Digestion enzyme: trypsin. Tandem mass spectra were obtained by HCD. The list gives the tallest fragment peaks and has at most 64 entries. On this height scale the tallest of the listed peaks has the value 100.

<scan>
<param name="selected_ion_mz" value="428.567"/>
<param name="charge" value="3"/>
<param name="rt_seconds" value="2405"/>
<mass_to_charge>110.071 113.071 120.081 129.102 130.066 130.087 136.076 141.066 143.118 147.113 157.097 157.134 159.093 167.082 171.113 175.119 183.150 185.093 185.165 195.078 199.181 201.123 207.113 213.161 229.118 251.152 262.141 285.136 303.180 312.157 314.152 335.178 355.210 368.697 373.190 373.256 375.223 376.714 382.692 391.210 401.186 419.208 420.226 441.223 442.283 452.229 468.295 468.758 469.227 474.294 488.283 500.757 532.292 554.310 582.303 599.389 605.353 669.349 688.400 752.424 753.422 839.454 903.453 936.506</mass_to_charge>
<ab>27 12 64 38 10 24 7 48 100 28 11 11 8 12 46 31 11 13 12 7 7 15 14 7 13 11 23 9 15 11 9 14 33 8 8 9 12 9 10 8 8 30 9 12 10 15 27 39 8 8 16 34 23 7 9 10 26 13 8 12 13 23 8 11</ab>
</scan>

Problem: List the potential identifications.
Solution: AVIPSFHLPM(ox)R [0.95]

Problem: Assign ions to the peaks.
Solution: 110.071 immonium H, 120.081 immonium F, 143.118 a(2), 171.113 b(2), 175.119 y(1), 303.180 y(5)-CH4SO^2+, 335.178 y(5)^2+, 355.210 y(3)-CH4SO, 419.208 y(3), 452.229 y(7)^2+, 468.295 y(4)-CH4SO, 468.758 y(8)-CH4SO^2+, 500.757 y(8)^2+, 532.292 y(4), 582.303 int(PSFHL), 605.353 y(5)-CH4SO, 669.349 y(5), 752.424 y(6)-CH4SO, 839.454 y(7)-CH4SO, 903.453 y(7), 936.506 y(8)-CH4SO

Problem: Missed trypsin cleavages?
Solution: No missed sites.

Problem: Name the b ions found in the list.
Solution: b2.

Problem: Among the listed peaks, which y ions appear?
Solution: y1, y3, y4, y5, y7 and y8.

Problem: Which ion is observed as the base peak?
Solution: m/z 143.118 represents a(2), namely the first 2 residues (AV), charge 1+, minus CO.